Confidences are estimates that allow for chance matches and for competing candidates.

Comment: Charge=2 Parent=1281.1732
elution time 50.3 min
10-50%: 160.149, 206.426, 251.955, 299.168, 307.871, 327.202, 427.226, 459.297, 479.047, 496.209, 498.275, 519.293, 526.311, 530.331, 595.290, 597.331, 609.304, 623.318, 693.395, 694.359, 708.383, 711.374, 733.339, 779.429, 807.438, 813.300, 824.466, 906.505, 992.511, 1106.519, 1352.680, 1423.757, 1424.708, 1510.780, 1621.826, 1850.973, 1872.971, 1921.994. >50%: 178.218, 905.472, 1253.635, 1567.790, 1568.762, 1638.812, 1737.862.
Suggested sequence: VVQAGANALVAGSAVFNSPDYAQAIK (prob. 0.99)
Modifications: none; Theoretical neutral mass: 2560.3286 Da; Precursor error: +1.3 ppm; Cleavages seen: 14 of 25; Order not fixed by the main ion series: V1-Q3, A4-N7, S13-A14, F16-N17, P19-D20, Q23-K26
Explained peaks: 327.202 [b3], 459.297 [y4], 530.331 [y5], 623.318 [b7-17], 693.395 [y6], 694.359 [b8-17], 711.374 [b8], 807.438 [b9-17], 824.466 [b9], 905.472 [y8], 906.505 [b10-17], 992.511 [y9], 1253.635 [y11], 1352.680 [y12], 1510.780 [y14], 1567.790 [y15], 1638.812 [y16], 1737.862 [y17], 1850.973 [y18], 1921.994 [y19]

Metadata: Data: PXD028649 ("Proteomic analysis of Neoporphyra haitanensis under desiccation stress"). Origin (species): Pyropia haitanensis. Digestion was done with trypsin. The instrument was Orbitrap Fusion Lumos, and the fragmentation method was HCD.